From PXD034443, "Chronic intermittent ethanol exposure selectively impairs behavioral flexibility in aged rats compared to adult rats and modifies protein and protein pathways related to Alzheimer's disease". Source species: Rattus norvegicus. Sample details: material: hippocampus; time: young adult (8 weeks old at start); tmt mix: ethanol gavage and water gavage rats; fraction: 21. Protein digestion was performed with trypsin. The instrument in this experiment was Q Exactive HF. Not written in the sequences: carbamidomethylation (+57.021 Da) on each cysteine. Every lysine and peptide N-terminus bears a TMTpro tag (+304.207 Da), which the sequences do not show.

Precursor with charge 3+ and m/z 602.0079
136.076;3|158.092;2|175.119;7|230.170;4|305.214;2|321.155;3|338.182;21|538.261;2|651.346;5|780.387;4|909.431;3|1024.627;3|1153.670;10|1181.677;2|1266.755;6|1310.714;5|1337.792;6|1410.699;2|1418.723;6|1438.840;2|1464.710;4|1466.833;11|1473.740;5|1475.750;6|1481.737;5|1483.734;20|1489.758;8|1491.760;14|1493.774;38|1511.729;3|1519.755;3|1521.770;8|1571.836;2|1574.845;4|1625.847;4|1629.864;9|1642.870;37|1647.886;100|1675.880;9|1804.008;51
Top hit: SAKEEIAEYR 0.99
Explained intensity: 32% | From protein: Neurofilament medium polypeptide (Nefm, P12839) | Measured neutral mass: 1803.002 Da | Order not fixed by the main ion series: S1-K3
Annotated peaks: immonium Y = 136.08, y1-NH3 = 158.09, y1 = 175.12, intact tag = 305.21, y2-NH3 = 321.16, y2 = 338.18, y4 = 538.26, y5 = 651.35, y6 = 780.39, y7 = 909.43, b4 = 1024.63, b5 = 1153.67, b6 = 1266.76, b7 = 1337.79, a8 = 1438.84, b8 = 1466.83, precursor = 1804.01